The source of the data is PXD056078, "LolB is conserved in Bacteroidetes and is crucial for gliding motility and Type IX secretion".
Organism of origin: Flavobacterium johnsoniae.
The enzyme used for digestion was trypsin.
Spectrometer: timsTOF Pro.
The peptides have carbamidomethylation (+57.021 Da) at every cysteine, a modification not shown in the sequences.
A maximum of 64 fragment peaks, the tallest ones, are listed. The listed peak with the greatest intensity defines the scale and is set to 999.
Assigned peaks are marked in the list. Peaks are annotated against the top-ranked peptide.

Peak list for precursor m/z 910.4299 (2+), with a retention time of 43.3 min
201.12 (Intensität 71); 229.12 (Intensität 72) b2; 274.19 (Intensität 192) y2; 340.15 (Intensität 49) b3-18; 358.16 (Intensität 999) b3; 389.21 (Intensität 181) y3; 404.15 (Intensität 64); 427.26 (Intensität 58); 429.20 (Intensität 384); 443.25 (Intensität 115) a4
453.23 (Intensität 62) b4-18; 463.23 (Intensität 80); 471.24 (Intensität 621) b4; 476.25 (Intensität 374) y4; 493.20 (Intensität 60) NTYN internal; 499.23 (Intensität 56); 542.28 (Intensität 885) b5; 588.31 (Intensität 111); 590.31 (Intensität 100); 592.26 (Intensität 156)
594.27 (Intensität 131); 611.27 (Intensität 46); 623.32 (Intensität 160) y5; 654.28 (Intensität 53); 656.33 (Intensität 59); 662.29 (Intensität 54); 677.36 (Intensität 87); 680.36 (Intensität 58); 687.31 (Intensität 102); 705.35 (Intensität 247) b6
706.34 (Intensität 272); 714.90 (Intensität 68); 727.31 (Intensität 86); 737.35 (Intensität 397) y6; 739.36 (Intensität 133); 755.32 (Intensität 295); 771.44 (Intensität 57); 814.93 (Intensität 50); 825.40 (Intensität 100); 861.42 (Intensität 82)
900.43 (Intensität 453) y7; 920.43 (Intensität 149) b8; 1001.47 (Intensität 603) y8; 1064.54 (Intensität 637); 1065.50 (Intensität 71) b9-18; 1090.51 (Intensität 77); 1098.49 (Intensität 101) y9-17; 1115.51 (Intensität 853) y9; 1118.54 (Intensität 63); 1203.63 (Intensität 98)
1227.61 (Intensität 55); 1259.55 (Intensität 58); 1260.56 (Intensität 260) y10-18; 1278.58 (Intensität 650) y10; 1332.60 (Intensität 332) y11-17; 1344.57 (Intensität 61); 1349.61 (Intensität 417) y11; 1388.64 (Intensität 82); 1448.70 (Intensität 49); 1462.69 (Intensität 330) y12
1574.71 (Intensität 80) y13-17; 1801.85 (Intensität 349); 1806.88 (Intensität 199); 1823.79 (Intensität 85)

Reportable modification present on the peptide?
No, there is none to report.

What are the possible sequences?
{"DLEIAYNTYNFSDVR": "secure, 99%"}
Probably mixed in: AVEEYYPGYAELWTK, 2+, precursor 909.93. Ions: 429.20 (b4) | 592.26 (b5) | 755.32 (b6) | 1064.54 (y9)